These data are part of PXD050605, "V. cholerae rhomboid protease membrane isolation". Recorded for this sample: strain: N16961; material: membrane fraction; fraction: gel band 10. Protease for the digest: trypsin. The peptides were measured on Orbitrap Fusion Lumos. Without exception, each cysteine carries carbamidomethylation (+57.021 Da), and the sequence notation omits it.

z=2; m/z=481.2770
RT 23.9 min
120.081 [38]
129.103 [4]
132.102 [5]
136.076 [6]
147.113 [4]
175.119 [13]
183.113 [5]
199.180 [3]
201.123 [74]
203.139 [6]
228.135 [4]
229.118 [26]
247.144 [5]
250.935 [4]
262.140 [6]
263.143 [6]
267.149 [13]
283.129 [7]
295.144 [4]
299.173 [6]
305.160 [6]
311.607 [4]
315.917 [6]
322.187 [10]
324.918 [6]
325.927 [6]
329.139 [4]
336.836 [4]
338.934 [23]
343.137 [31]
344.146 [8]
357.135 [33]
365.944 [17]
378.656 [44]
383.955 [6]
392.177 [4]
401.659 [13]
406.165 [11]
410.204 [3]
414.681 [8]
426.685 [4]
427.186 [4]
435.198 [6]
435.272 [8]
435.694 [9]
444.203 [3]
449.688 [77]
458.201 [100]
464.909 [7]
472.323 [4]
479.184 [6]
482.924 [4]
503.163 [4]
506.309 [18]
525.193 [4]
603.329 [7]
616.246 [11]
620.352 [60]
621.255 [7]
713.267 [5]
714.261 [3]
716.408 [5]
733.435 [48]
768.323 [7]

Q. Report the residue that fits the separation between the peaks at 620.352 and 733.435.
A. A difference of 113.083 is observed; it matches leucine or isoleucine (L/I), residue mass 113.084.

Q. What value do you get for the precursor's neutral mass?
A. 960.539 Da = 2 × (m/z − 1.00728).

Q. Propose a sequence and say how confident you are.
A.
- DLLNAIFR [0.99]

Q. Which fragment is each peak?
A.
175.119	y1
322.187	y2
435.272	y3
506.309	y4
620.352	y5
733.435	y6
229.118	b2
305.160	y2-NH3
603.329	y5-NH3
716.408	y6-NH3
201.123	a2
299.173	internal LNA
120.081	imm. F